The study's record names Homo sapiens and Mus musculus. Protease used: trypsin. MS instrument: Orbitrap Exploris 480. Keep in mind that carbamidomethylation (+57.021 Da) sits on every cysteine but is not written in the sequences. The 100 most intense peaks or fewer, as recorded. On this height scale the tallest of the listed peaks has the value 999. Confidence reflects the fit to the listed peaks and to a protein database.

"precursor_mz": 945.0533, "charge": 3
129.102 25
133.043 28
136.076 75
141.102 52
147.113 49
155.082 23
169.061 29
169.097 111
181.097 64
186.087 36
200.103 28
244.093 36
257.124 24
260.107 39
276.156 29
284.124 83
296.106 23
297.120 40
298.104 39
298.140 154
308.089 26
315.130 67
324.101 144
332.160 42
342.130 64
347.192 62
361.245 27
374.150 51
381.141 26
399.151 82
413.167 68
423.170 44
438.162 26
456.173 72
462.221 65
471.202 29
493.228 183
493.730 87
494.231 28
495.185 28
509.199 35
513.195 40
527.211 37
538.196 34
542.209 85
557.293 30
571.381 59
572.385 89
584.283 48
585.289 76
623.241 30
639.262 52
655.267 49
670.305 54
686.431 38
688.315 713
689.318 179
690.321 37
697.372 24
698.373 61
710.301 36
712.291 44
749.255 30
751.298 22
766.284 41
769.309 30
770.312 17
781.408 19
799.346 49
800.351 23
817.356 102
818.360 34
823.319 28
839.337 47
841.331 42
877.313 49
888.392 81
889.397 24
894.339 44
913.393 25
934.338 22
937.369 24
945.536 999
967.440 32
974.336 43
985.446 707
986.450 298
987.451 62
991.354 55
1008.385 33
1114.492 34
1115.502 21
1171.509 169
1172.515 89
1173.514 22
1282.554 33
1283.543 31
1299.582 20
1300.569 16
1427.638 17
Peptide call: YCVDNNQGGPGEDGAQGEPAEPEDAEK
Certainty: confident
Theoretical neutral mass: 2832.1417 Da
Precursor mass error: -1.3 ppm
Bonds covered: 18 of 26
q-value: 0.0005
Protein match: Alpha-taxilin (TXLNA, P40222)
Location: 86-112
Neutral mass: 2832.138 Da
Termini: one end was not made by the enzyme
Fragment assignments: 129.10 y1-H2O, 133.04 Imm-C(cam), 136.08 Imm-Y, 141.10 internal PA-CO, 147.11 y1, 155.08 internal GP, 169.10 internal PA, 186.09 internal QG, 200.10 internal AQ, 244.09 internal DGA, 257.12 internal GAQ, 260.11 internal CV, 276.16 y2, 284.12 internal PGE, 296.11 a2, 297.12 internal QGE-H2O, 298.14 internal EPA, 315.13 internal QGE, 324.10 b2, 342.13 internal PED, 347.19 y3, 399.15 internal PGED, 413.17 internal PEDA, 423.17 b3, 456.17 internal PGEDG, 462.22 y4, 493.23 y9 2+, 493.73 y9 2+ isotope, 494.23 y9 2+ 2nd isotope, 527.21 internal PGEDGA, 538.20 b4, 542.21 internal PEDAE, 639.26 internal PAEPED, 670.31 y6-H2O, 688.32 y6, 689.32 y6 isotope, 690.32 y6 2nd isotope, 749.26 b6-NH3, 766.28 b6, 799.35 y7-H2O, 800.35 y7-H2O isotope, 817.36 y7, 818.36 y7 isotope, 877.31 b7-NH3, 888.39 y8, 889.40 y8 isotope, 894.34 b7, 913.39 y18 2+, 934.34 b8-NH3, 967.44 y9-H2O, 985.45 y9, 986.45 y9 isotope, 987.45 y9 2nd isotope, 991.35 b9-NH3, 1008.39 b9, 1114.49 y10, 1115.50 y10 isotope, 1171.51 y11, 1172.52 y11 isotope, 1173.51 y11 2nd isotope, 1282.55 y12-NH3, 1299.58 y12, 1427.64 y14